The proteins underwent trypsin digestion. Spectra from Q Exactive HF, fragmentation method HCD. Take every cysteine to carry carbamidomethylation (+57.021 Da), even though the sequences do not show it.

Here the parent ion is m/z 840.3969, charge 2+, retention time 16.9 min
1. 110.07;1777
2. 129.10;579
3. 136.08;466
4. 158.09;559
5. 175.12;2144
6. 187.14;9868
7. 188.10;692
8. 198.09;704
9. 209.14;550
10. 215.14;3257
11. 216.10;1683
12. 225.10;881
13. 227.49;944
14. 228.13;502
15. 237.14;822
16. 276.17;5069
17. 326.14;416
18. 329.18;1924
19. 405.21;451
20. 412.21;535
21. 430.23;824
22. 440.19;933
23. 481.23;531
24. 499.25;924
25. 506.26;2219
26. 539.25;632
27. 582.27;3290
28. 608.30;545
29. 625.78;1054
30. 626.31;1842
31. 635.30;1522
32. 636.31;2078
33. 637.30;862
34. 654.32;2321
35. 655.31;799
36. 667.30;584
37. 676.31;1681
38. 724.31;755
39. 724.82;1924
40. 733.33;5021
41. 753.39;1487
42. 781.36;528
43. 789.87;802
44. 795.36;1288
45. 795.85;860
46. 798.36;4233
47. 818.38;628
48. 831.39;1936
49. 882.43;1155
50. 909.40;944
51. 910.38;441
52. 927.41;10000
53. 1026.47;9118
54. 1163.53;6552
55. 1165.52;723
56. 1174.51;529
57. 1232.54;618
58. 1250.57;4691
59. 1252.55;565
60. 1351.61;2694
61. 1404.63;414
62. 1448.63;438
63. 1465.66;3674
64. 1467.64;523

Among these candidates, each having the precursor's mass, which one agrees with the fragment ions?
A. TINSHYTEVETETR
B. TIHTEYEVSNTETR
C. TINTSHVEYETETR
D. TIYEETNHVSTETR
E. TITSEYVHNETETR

It's C: TINTSHVEYETETR.

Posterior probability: 0.99
Annotation:
* 110.07 = imm. H
* 136.08 = imm. Y
* 158.09 = y1-NH3
* 175.12 = y1
* 187.14 = a2
* 188.10 = int(NT-CO)
* 198.09 = int(NT-H2O)
* 209.14 = int(HV-CO)
* 215.14 = b2
* 216.10 = int(NT)
* 225.10 = int(SH)
* 228.13 = int(IN)
* 237.14 = int(HV)
* 276.17 = y2
* 329.18 = b3
* 405.21 = y3
* 430.23 = b4
* 440.19 = int(NTSH)
* 499.25 = b5-H2O
* 506.26 = y4
* 582.27 = y9²⁺
* 625.78 = y10²⁺
* 635.30 = y5
* 636.31 = b6-H2O
* 637.30 = b6-NH3
* 654.32 = b6
* 667.30 = y11-H2O²⁺
* 676.31 = y11²⁺
* 724.82 = y12-NH3²⁺
* 733.33 = y12²⁺
* 753.39 = b7
* 781.36 = y13-NH3²⁺
* 789.87 = y13²⁺
* 798.36 = y6
* 831.39 = precursor-H2O²⁺
* 882.43 = b8
* 909.40 = y7-H2O
* 910.38 = y7-NH3
* 927.41 = y7
* 1026.47 = y8
* 1163.53 = y9
* 1232.54 = y10-H2O
* 1250.57 = y10
* 1351.61 = y11
* 1404.63 = b12
* 1448.63 = y12-NH3
* 1465.66 = y12